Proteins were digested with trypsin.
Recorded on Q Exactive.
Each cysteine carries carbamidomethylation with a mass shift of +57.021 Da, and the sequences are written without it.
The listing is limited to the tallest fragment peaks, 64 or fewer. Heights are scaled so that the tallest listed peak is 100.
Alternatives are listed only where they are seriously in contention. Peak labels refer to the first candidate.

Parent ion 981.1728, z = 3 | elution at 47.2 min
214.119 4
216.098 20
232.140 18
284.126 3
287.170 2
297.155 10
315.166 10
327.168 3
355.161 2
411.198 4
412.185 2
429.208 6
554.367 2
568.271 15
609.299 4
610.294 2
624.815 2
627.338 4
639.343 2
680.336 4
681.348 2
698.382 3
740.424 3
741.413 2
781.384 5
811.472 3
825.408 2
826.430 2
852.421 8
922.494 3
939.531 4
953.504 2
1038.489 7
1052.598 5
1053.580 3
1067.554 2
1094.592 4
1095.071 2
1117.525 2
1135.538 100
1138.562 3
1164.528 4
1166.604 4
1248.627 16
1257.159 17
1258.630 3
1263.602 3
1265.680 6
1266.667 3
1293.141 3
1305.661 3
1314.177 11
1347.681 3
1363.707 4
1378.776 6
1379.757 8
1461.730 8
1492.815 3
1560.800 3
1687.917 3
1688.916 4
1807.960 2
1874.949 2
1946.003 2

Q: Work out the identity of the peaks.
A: 214.119 -> int. VN | 216.098 -> b2 | 232.140 -> y2 | 284.126 -> int. PGE | 287.170 -> a3 | 297.155 -> b3-H2O | 315.166 -> b3 | 327.168 -> int. PTQ | 355.161 -> int. PGEA | 411.198 -> b4-H2O | 412.185 -> b4-NH3 | 429.208 -> b4 | 568.271 -> y11^2+ | 609.299 -> y5 | 624.815 -> y12^2+ | 639.343 -> int. PTQLQA | 680.336 -> y6 | 781.384 -> y7 | 852.421 -> y8 | 1038.489 -> y10 | 1067.554 -> b10 | 1117.525 -> y11-H2O | 1135.538 -> y11 | 1248.627 -> y12 | 1257.159 -> y24^2+ | 1305.661 -> y25-NH3^2+ | 1314.177 -> y25^2+ | 1347.681 -> y13 | 1363.707 -> y26^2+ | 1461.730 -> y14 | 1560.800 -> y15 | 1874.949 -> y18 | 1946.003 -> y19

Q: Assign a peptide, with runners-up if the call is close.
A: NTVNPTQLQAGEKVNVIPGEATAYVDGR - firm

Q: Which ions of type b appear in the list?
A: b2, b3, b4 and b10.